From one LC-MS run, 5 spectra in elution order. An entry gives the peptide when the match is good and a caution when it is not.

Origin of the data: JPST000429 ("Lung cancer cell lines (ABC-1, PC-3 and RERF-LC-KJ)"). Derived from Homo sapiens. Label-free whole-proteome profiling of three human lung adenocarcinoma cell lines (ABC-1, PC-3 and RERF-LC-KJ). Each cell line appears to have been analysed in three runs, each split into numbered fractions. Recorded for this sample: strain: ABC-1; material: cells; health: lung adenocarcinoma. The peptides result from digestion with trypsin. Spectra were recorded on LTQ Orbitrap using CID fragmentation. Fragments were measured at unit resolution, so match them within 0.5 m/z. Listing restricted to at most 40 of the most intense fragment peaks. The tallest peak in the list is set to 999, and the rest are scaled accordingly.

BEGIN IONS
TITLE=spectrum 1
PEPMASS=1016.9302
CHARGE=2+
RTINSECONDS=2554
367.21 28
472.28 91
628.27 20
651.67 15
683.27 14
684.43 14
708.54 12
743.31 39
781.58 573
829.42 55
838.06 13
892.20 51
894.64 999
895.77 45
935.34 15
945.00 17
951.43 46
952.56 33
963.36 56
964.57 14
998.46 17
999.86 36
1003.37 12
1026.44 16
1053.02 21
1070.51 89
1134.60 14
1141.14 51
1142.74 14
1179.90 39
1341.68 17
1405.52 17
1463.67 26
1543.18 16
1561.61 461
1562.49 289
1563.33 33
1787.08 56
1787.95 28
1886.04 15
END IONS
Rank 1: AC[+71.0371]PEPPPEAPTEDDHDEL
How sure: 0.90
Protein's organism: Homo sapiens
Matched peaks:
m/z 628.27: y5
m/z 743.31: y6
m/z 1070.51: y9
m/z 1561.61: y14
m/z 781.58: y14^2
m/z 894.64: y16^2
m/z 472.28: b4
m/z 892.20: b8
m/z 963.36: b9
m/z 1405.52: b13
m/z 829.42: b15^2
m/z 951.43: b17^2
m/z 1562.49: y14 isotope

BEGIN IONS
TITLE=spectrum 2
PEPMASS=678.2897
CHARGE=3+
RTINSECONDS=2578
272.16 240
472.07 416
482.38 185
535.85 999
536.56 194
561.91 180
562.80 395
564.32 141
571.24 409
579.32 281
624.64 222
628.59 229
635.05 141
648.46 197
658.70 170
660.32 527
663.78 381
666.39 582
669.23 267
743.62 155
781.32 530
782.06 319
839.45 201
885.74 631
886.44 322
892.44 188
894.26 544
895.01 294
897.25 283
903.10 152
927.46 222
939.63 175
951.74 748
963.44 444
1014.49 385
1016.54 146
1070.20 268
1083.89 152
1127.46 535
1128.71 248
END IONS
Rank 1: AC[+71.0371]PEPPPEAPTEDDHDEL
How sure: 0.90
Protein's organism: Homo sapiens
Matched peaks:
m/z 1070.20: y9
m/z 535.85: y9^2
m/z 571.24: y10^2
m/z 781.32: y14^2
m/z 894.26: y16^2
m/z 472.07: b4
m/z 666.39: b6
m/z 892.44: b8
m/z 963.44: b9
m/z 482.38: b9^2
m/z 951.74: b17^2

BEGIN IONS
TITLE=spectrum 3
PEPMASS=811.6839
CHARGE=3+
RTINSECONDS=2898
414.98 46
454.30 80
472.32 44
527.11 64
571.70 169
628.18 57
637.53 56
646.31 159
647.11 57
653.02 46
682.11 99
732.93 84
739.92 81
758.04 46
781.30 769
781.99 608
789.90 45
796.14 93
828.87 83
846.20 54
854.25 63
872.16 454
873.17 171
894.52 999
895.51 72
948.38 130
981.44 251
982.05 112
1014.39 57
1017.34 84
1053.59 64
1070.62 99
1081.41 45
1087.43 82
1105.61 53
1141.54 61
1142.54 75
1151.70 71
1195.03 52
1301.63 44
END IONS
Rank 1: MTPAAC[+71.0371]PEPPPEAPTEDDHDEL
How sure: 0.90
Protein's organism: Homo sapiens
Matched peaks:
m/z 872.16: y7
m/z 1070.62: y9
m/z 1141.54: y10
m/z 571.70: y10^2
m/z 732.93: y13^2
m/z 894.52: y16^2
m/z 981.44: y17^2
m/z 1017.34: y18^2
m/z 472.32: b5
m/z 646.31: b6
m/z 682.11: b13^2
m/z 1087.43: b20^2
m/z 454.30: b5-H2O
m/z 781.30: y14^2 or b15^2
m/z 873.17: y7 isotope

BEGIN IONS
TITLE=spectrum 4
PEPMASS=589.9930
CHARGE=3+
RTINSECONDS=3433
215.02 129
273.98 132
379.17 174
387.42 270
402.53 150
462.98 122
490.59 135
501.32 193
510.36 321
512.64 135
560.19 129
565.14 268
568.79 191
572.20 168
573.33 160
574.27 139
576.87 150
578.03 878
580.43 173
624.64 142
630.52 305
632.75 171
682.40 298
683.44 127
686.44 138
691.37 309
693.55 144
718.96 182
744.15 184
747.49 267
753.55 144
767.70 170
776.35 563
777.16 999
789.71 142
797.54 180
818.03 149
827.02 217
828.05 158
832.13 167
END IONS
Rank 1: unidentified

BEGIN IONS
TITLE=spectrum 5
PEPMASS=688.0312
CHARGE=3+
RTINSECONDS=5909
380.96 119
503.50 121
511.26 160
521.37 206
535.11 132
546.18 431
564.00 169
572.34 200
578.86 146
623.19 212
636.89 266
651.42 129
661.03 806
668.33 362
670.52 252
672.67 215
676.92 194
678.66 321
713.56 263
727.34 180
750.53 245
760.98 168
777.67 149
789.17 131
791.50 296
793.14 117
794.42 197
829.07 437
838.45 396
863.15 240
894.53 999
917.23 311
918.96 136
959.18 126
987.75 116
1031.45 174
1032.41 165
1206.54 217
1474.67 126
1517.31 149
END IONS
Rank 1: STLGDLDTVAGLEKELSNAK selected as M+1
How sure: 0.75
Other possibilities: NGQVELNEFLQLMSAIQK (confidence 0.10)
Matched peaks (best match):
m/z 661.03: y6
m/z 1031.45: y9
m/z 1474.67: y14
m/z 794.42: y15^2
m/z 987.75: y19^2
m/z 572.34: b12^2
m/z 636.89: b13^2